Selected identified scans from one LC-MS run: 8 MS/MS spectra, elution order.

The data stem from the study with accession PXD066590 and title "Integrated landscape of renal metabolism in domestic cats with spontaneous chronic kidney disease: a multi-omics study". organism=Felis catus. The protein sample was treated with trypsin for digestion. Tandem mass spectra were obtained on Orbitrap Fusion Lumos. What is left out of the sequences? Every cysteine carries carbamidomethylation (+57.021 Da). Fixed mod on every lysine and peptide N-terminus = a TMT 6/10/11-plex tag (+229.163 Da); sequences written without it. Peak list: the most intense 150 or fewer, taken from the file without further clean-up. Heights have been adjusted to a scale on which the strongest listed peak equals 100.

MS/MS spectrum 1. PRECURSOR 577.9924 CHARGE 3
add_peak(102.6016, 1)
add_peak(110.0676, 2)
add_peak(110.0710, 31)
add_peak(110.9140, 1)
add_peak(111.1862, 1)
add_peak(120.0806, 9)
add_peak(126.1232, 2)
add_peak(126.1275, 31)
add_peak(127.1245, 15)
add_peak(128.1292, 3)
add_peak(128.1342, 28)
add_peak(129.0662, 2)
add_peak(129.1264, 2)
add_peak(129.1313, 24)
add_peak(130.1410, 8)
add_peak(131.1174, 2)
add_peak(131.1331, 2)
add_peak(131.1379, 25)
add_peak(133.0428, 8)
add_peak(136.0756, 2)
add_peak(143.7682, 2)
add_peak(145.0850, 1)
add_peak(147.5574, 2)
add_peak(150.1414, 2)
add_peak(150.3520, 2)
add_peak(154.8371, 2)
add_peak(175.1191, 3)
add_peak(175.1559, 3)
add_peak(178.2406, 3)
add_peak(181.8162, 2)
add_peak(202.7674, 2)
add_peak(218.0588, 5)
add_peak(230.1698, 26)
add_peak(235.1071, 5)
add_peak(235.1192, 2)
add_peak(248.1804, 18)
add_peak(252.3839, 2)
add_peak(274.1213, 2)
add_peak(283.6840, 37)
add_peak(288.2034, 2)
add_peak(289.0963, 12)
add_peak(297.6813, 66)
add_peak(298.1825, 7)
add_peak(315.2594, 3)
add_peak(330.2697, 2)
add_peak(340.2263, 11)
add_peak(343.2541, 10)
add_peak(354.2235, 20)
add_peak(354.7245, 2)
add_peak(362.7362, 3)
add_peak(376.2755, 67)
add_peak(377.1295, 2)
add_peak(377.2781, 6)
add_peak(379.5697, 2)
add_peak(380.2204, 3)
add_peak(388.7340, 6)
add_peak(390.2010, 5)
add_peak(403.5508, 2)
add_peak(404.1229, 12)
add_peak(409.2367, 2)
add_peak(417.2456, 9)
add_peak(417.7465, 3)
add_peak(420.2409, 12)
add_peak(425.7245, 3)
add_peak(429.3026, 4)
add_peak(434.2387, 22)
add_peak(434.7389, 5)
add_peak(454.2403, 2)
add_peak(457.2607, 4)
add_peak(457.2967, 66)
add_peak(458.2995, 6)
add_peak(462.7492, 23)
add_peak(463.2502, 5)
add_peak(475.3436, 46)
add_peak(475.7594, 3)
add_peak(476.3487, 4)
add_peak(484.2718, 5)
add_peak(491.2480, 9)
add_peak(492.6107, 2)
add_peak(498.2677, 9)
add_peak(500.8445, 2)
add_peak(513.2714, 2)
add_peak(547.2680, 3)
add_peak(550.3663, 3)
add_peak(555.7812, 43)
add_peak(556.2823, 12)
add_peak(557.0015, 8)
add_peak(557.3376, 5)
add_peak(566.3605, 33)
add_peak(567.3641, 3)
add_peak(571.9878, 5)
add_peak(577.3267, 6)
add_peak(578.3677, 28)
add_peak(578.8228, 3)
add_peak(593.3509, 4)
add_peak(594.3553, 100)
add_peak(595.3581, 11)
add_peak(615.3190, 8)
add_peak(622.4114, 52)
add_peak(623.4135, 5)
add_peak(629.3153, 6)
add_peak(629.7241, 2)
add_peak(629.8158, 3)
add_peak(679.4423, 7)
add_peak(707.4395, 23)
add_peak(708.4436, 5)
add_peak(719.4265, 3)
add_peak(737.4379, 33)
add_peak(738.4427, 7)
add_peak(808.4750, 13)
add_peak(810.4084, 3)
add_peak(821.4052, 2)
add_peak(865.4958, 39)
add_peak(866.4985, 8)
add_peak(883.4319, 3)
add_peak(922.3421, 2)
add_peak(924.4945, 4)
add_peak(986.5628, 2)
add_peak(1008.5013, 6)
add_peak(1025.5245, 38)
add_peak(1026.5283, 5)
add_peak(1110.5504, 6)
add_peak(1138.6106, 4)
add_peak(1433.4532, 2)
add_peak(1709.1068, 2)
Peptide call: LNHLCGADFVK
Confidence in the match: 0.99
Alternative assignments: nothing close
Modifications: only the fixed ones; Share of listed intensity explained: 80%; Organism: Felis catus
What each peak is:
b3	594.3553
y1	376.2755
b2	457.2967
b3++	297.6813
y3	622.4114
y2	475.3436
b8++	555.7812
y6	865.4958
y7	1025.5245
a3	566.3605
y4	737.4379
Imm-H	110.0710
reporter	126.1275
reporter	128.1342
cleaved tag	230.1698
reporter	131.1379
reporter	129.1313
b6++	462.7492
b4	707.4395
b5++	434.2387
b4++	354.2235
reporter	127.1245
y5	808.4750
int CGAD	404.1229
b8++ 13C	556.2823
int CGA	289.0963
b3 13C	595.3581
b1	343.2541
Imm-F	120.0806
b7++	498.2677
reporter	130.1410
y6 13C	866.4985
Imm-C(cam)	133.0428
b3++ 13C	298.1825
y4 13C	738.4427
a4	679.4423
b8	1110.5504
y7-NH3	1008.5013
b2 13C	458.2995
b9++	629.3153
y1 13C	377.2781
y7 13C	1026.5283
int CG	218.0588
b5++ 13C	434.7389
b4 13C	708.4436
b6++ 13C	463.2502
y3 13C	623.4135
precursor-H2O+++	571.9878
y8	1138.6106
a2	429.3026
b6	924.4945
y2 13C	476.3487
a3 13C	567.3641
b8-NH3++	547.2680
a1	315.2594
b9++ 13C	629.8158
y4-H2O	719.4265
reporter	128.1292
b5-NH3++	425.7245
reporter	126.1232
b4++ 13C	354.7245
b6-NH3++	454.2403
int GA	129.0662
int LC	274.1213
reporter	131.1331
y7++	513.2714
reporter	129.1264

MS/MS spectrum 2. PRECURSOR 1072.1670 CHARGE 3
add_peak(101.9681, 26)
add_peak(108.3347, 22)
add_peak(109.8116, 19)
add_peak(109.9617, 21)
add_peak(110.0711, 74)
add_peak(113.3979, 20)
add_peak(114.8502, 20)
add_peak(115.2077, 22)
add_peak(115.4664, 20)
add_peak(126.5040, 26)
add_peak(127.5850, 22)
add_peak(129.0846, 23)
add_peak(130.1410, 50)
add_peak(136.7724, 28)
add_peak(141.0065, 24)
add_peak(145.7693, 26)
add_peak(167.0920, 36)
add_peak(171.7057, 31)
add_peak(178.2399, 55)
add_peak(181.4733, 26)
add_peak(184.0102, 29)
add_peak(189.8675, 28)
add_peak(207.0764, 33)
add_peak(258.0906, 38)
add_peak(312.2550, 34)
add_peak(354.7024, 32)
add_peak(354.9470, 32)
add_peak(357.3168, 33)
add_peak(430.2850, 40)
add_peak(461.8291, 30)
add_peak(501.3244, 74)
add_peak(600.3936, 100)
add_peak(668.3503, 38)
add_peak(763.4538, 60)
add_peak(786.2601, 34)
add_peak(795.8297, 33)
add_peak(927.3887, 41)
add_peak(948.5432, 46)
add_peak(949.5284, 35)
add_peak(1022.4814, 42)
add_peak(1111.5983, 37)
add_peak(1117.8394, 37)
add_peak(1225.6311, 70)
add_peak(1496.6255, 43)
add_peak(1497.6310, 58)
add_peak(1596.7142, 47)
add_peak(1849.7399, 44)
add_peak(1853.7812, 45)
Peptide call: SIAVYGQYGGHPCVGNAFETQSCEPTR
Confidence in the match: 0.90
Alternative assignments: nothing close
Modifications: only the fixed ones; Share of listed intensity explained: 36%; Organism: Felis catus
What each peak is:
b4	600.3936
Imm-H	110.0711
b3	501.3244
b10	1225.6311
b5	763.4538
y13 13C	1497.6310
reporter	130.1410
b7	948.5432
y13	1496.6255
b2	430.2850
b8	1111.5983

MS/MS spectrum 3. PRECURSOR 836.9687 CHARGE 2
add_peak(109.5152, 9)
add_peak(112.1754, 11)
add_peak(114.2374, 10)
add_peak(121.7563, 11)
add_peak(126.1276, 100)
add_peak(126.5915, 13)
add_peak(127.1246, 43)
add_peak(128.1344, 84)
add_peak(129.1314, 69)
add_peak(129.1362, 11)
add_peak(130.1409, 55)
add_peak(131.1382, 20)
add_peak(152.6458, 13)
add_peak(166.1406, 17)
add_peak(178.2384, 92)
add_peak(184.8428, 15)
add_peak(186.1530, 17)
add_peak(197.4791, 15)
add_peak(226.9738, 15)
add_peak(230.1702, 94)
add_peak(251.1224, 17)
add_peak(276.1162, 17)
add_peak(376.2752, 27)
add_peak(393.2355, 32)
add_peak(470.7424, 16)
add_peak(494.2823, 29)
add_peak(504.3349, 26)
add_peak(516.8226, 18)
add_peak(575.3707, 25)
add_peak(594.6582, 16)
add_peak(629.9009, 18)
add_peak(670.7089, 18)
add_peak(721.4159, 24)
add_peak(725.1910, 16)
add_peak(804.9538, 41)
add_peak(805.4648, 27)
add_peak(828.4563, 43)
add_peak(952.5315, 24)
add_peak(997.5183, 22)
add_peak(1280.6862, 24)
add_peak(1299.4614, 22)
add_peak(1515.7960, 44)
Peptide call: YTLNFETAQK
Confidence in the match: 0.99
Alternative assignments: nothing close
Modifications: only the fixed ones; Share of listed intensity explained: 58%; Organism: Felis catus
What each peak is:
reporter	126.1276
cleaved tag	230.1702
reporter	128.1344
reporter	129.1314
reporter	130.1409
reporter	127.1246
precursor-NH3++	828.4563
b1	393.2355
b2	494.2823
y1	376.2752
y2	504.3349
y3	575.3707
b4	721.4159
y6	952.5315
b6	997.5183
reporter	131.1382
reporter	129.1362

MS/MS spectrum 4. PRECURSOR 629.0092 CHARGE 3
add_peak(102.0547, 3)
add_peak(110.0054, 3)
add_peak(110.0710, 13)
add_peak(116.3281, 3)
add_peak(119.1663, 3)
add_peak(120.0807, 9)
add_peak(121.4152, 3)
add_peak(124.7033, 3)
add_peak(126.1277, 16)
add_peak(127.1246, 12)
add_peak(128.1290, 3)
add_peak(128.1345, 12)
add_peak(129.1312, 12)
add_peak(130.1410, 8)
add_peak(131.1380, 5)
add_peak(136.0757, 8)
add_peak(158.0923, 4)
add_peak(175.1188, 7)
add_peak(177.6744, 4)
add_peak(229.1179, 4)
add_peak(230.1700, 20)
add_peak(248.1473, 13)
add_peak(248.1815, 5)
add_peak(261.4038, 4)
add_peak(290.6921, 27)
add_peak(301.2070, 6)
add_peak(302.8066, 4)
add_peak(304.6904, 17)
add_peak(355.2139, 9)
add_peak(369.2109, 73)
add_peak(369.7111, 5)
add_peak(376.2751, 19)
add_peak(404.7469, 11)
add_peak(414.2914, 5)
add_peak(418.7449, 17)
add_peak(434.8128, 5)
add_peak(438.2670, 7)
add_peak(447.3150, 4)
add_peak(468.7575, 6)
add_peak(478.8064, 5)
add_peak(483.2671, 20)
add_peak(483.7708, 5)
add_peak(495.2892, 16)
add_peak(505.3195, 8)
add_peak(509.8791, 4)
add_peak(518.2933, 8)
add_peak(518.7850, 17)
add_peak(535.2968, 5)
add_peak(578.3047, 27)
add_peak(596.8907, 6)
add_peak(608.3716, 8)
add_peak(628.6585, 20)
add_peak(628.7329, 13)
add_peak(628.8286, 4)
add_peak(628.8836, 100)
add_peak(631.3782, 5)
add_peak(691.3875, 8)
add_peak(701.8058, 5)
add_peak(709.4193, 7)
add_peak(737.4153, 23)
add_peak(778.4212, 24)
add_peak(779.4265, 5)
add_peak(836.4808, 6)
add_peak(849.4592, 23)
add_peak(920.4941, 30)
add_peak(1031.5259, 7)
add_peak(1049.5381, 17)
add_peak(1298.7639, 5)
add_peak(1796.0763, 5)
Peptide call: AHGLEVEAASLGQAFR
Confidence in the match: 0.99
Alternative assignments: nothing close
Modifications: only the fixed ones; Share of listed intensity explained: 62%; Organism: Felis catus
What each peak is:
b5++	369.2109
y9	920.4941
y5	578.3047
y7	778.4212
b5	737.4153
y8	849.4592
cleaved tag	230.1700
b7++	483.2671
b6++	418.7449
b4++	304.6904
b8++	518.7850
y10	1049.5381
b3	495.2892
reporter	126.1277
Imm-H	110.0710
b3++	248.1473
reporter	128.1345
reporter	129.1312
reporter	127.1246
Imm-F	120.0807
b4	608.3716
y6	691.3875
reporter	130.1410
b2	438.2670
y10-H2O	1031.5259
a5	709.4193
y1	175.1188
b1	301.2070
b6	836.4808
b5++ 13C	369.7111
reporter	131.1380
y7 13C	779.4265
b7++ 13C	483.7708
int EV	229.1179
y1-NH3	158.0923
reporter	128.1290
Imm-E	102.0547

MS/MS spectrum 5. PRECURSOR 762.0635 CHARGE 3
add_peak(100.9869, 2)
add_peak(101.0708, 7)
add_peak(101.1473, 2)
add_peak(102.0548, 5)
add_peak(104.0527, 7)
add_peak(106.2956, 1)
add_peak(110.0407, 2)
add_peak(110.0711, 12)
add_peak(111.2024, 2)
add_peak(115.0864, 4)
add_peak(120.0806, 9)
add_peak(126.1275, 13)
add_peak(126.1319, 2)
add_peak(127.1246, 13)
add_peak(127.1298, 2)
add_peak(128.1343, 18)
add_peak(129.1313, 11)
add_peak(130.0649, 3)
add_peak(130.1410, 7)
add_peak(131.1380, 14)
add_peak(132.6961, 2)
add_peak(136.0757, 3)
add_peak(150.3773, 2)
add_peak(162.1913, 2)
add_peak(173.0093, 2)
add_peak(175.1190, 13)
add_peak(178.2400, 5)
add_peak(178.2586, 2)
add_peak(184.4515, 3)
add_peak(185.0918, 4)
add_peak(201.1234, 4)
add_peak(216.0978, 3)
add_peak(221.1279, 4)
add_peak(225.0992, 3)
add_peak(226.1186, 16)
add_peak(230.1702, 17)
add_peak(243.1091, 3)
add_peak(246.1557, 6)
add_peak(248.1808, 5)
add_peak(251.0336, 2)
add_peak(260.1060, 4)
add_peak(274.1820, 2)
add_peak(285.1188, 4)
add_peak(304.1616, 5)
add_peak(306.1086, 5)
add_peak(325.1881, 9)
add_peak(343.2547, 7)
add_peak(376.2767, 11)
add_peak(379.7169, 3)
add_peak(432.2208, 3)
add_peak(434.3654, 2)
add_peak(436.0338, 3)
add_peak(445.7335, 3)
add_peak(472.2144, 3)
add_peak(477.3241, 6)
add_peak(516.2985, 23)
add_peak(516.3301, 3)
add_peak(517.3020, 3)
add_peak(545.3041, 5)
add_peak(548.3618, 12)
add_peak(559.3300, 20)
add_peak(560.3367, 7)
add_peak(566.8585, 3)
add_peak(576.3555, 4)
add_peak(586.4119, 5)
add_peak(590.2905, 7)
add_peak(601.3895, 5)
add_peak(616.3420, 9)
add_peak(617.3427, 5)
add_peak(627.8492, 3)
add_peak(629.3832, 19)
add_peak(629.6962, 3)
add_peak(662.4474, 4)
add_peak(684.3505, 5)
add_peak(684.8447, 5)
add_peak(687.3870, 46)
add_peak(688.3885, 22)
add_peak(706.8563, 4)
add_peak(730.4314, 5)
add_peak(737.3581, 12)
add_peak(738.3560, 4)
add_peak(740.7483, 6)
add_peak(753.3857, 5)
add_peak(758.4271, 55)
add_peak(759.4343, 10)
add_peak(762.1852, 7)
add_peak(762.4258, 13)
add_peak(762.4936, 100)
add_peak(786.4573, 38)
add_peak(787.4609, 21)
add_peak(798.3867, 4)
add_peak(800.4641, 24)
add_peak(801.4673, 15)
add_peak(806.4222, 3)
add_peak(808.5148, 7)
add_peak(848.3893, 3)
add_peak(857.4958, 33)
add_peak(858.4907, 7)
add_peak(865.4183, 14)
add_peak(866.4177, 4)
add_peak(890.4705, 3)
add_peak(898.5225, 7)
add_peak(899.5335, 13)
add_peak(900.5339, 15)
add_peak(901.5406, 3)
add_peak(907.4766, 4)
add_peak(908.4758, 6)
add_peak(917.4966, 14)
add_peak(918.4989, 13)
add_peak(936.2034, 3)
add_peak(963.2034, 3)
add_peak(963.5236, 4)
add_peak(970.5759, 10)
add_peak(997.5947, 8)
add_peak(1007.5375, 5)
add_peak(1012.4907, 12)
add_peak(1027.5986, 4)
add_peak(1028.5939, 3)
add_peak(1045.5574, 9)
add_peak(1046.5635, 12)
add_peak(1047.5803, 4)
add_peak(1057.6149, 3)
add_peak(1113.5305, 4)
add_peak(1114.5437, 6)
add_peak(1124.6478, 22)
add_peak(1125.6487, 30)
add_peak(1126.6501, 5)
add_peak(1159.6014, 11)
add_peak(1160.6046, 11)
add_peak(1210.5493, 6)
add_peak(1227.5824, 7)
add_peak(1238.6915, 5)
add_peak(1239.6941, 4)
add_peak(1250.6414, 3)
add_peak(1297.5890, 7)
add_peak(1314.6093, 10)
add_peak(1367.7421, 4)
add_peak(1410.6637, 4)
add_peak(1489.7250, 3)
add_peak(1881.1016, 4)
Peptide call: ATNIEVLSNTFQFTNEAR
Confidence in the match: 0.99
Alternative assignments: nothing close
Modifications: only the fixed ones; Share of listed intensity explained: 33%; Organism: Felis catus
What each peak is:
b5	758.4271
b6	857.4958
b3	516.2985
b4	629.3832
reporter	128.1343
cleaved tag	230.1702
reporter	131.1380
y7	865.4183
y1	175.1190
reporter	127.1246
reporter	126.1275
y8	1012.4907
y6	737.3581
reporter	129.1313
b7	970.5759
b5 13C	759.4343
y11	1314.6093
Imm-F	120.0806
Imm-Q	101.0708
reporter	130.1410
y11-NH3	1297.5890
y5	590.2905
y10	1227.5824
y2	246.1557
y10-NH3	1210.5493
Imm-E	102.0548
a4	601.3895
a5	730.4314
y6 13C	738.3560
y12-NH3	1410.6637
y7 13C	866.4177
y9	1113.5305
y7-NH3	848.3893
b8	1057.6149
y4-NH3	472.2144
b3 13C	517.3020
reporter	127.1298
reporter	126.1319
Apparently also in the isolation window: LTDQVMQNPQVLAALQER (3+, m/z 761.75): y2 304.1616, y3 432.2208, y4 545.3041, b3 559.3300, y5 616.3420, b4 687.3870, b5 786.4573, y7 800.4641, y8 899.5335, b6 917.4966, b7 1045.5574, y10 1124.6478, b8 1159.6014, y11 1238.6915

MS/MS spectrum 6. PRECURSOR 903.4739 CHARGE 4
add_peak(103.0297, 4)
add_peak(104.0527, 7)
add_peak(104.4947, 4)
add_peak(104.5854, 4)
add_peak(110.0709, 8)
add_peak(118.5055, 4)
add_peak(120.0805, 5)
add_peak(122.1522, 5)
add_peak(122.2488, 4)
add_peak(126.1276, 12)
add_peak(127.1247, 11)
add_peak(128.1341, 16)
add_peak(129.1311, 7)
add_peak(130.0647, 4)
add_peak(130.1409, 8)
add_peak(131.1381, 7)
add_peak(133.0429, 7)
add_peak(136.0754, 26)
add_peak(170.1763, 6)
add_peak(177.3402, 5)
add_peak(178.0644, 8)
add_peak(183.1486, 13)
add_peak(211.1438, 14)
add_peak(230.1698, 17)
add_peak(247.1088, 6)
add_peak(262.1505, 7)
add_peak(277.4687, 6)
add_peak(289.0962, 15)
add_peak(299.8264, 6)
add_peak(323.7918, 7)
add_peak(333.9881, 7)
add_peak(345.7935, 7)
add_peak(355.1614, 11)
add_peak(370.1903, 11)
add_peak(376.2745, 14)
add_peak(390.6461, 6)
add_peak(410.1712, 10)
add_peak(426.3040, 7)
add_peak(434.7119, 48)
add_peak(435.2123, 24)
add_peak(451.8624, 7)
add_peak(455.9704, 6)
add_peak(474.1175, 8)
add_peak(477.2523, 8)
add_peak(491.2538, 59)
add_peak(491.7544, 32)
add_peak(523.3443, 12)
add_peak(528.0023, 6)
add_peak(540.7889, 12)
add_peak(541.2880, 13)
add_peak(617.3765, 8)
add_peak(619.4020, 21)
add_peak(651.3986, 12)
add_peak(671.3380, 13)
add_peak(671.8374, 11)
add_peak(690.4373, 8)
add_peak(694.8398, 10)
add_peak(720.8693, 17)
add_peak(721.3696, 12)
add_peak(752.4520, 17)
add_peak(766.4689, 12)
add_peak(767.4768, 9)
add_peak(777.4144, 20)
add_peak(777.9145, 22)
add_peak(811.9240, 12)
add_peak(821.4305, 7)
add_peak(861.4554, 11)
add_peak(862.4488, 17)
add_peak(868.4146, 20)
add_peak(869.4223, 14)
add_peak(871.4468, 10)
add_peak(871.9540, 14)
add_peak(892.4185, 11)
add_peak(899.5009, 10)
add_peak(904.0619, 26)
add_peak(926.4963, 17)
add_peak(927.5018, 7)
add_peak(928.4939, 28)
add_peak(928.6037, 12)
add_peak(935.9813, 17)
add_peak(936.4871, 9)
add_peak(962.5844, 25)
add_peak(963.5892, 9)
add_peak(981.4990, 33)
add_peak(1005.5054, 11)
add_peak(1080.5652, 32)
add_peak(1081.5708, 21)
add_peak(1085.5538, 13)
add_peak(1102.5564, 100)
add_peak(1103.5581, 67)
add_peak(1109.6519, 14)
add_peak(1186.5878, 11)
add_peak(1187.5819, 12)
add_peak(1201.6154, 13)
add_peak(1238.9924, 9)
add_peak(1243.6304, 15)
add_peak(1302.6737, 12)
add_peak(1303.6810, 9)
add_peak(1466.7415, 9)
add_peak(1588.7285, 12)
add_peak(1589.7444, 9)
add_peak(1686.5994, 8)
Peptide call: VIDELSSCHAVLSTQLADAMMFPITQFK
Confidence in the match: 0.90
Alternative assignments: nothing close
Modifications: only the fixed ones; Share of listed intensity explained: 26%; Organism: Felis catus
What each peak is:
y6	962.5844
b12++ 13C	777.9145
b12++	777.4144
y4	752.4520
y14-H2O++	926.4963
b11++	720.8693
cleaved tag	230.1698
b14-H2O++	862.4488
reporter	128.1341
b14++ 13C	871.9540
y1	376.2745
y7	1109.6519
b10++	671.3380
reporter	126.1276
b13-H2O++	811.9240
b11++ 13C	721.3696
y2	523.3443
y3	651.3986
reporter	127.1247
b10++ 13C	671.8374
b14++	871.4468
y6 13C	963.5892
Imm-H	110.0709
reporter	130.1409
Imm-C(cam)	133.0429
Imm-M	104.0527
reporter	129.1311
reporter	131.1381
Imm-F	120.0805
Apparently also in the isolation window: HGWEELVYYTVPLIQEMESR (3+, m/z 903.46): y2 262.1505, b5 868.4146, y7 892.4185, b6 981.4990, y8 1005.5054, b7 1080.5652, y9 1102.5564, y10 1201.6154, b8 1243.6304, y11 1302.6737

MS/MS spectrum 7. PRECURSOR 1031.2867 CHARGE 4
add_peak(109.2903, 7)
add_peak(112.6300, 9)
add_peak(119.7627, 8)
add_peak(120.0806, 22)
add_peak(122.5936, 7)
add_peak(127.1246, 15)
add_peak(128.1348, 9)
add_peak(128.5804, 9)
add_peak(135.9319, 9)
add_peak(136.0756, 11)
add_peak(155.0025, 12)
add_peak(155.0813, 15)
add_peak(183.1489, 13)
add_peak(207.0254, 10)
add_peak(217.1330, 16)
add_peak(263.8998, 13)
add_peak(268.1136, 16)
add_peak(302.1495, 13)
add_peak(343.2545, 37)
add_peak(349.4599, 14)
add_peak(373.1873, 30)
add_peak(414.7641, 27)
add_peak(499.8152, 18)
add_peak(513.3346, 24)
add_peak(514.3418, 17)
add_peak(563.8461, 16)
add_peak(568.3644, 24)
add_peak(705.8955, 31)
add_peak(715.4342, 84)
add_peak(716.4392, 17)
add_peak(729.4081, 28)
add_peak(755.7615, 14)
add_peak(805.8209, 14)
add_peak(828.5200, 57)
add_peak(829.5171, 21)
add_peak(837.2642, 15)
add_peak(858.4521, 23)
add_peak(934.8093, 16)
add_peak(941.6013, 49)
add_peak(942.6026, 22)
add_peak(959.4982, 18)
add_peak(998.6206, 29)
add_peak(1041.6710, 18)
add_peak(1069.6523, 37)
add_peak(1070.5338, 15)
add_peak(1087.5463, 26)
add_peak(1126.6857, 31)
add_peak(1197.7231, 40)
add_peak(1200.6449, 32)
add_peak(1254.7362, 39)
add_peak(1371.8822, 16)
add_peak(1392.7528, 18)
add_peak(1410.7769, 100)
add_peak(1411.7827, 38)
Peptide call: LPGAFILGAGAGPFQTVGFNCEFMPIIQTESEHK
Confidence in the match: 0.99
Alternative assignments: nothing close
Modifications: only the fixed ones; Share of listed intensity explained: 77%; Organism: Felis catus
What each peak is:
y10	1410.7769
b5	715.4342
b6	828.5200
b7	941.6013
b11	1197.7231
b12	1254.7362
y10 13C	1411.7827
b1	343.2545
b9	1069.6523
y8	1200.6449
b10	1126.6857
y10++	705.8955
int PFQ	373.1873
b8	998.6206
y4	729.4081
y7	1087.5463
y2	513.3346
b4	568.3644
y5	858.4521
b7 13C	942.6026
Imm-F	120.0806
b6 13C	829.5171
y6	959.4982
y10-H2O	1392.7528
a9	1041.6710
b5 13C	716.4392
y2 13C	514.3418
int PG	155.0813
reporter	127.1246
y7-NH3	1070.5338
int GPF	302.1495
reporter	128.1348

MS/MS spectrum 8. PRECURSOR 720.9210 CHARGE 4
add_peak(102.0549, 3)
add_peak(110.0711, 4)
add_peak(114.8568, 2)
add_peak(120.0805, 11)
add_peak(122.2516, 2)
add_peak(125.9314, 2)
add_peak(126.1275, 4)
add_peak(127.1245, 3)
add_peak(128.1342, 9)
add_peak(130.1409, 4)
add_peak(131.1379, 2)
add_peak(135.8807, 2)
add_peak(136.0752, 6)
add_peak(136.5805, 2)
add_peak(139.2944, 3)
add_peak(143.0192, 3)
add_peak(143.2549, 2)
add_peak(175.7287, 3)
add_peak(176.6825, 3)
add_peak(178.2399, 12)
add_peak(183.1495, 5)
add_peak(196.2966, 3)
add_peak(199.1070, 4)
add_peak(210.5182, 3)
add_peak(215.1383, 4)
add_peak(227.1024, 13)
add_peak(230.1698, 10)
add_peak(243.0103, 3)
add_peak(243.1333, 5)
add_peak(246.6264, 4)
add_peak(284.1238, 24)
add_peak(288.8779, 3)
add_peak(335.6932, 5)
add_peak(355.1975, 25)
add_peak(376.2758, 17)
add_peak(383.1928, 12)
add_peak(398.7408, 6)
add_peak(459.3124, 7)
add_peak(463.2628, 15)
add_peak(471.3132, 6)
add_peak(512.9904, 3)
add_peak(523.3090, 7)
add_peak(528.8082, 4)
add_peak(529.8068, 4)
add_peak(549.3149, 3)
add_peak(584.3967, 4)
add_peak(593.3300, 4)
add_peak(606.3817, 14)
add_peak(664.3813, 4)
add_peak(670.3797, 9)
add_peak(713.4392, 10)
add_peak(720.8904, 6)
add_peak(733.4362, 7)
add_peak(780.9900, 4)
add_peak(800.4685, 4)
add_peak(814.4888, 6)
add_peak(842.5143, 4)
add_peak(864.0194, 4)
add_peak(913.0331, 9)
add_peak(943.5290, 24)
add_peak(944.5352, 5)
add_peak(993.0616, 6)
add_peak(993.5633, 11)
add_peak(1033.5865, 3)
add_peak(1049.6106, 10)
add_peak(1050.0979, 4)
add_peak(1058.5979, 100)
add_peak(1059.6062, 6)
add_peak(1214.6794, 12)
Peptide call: LQLETEIEALKEELLFM[Oxidation]K
Confidence in the match: 0.99
Alternative assignments: nothing close
Modifications: oxidation on M17; Share of listed intensity explained: 37%
What each peak is:
b6	943.5290
y1	376.2758
y3-CH4SO	606.3817
b13++ 13C	993.5633
Imm-F	120.0805
b14++	1049.6106
b4	713.4392
cleaved tag	230.1698
y11++	913.0331
reporter	128.1342
y3	670.3797
y2-CH4SO	459.3124
y2	523.3090
b13++	993.0616
b5	814.4888
b2	471.3132
b6 13C	944.5352
y3++	335.6932
reporter	126.1275
b3	584.3967
b11++	864.0194
reporter	130.1409
Imm-E	102.0549
reporter	127.1245
reporter	131.1379